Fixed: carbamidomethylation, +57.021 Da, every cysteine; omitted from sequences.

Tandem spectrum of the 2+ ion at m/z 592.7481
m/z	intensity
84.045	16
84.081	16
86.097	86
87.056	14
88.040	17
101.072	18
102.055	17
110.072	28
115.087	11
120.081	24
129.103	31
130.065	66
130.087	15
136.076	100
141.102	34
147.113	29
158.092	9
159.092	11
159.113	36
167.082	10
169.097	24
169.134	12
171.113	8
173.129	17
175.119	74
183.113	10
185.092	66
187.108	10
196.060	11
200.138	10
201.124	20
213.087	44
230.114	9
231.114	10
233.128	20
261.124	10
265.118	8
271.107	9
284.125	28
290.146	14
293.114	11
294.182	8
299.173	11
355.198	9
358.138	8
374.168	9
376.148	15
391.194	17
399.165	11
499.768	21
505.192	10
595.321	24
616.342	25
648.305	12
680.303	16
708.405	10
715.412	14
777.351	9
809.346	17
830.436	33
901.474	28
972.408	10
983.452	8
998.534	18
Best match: DPYEAW[Dioxidation]TDR (highly likely, 85%)
Mods: dioxidation on W6; Calculated mass: 1183.4782 Da; Bonds covered: 6 of 8; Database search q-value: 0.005; From protein: NADH dehydrogenase [ubiquinone] 1 beta subcomplex subunit 8, mitochondrial (ndub-8, Q9XWJ5); Neutral mass: 1183.482 Da
Annotation:
84.045	16	imm(E-18)
84.081	16	none
86.097	86	none
87.056	14	none
88.040	17	a1
101.072	18	none
102.055	17	imm(E)
110.072	28	none
115.087	11	none
120.081	24	none
129.103	31	none
130.065	66	none
130.087	15	none
136.076	100	imm(Y)
141.102	34	none
147.113	29	none
158.092	9	y1-17
159.092	11	imm(W)
159.113	36	none
167.082	10	none
169.097	24	none
169.134	12	none
171.113	8	none
173.129	17	none
175.119	74	y1
183.113	10	none
185.092	66	a2
187.108	10	none
196.060	11	none
200.138	10	none
201.124	20	none
213.087	44	b2
230.114	9	none
231.114	10	none
233.128	20	none
261.124	10	none
265.118	8	none
271.107	9	none
284.125	28	none
290.146	14	y2
293.114	11	none
294.182	8	none
299.173	11	none
355.198	9	none
358.138	8	b3-18
374.168	9	y3-17
376.148	15	b3
391.194	17	y3
399.165	11	none
499.768	21	none
505.192	10	b4
595.321	24	none
616.342	25	none
648.305	12	none
680.303	16	y5
708.405	10	none
715.412	14	none
777.351	9	none
809.346	17	y6
830.436	33	none
901.474	28	none
972.408	10	y7
983.452	8	none
998.534	18	none

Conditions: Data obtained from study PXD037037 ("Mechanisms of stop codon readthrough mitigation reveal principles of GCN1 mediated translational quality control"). Species listed for the study: Caenorhabditis elegans and Homo sapiens. The proteins had been digested by trypsin. Measured on Q Exactive HF (HCD).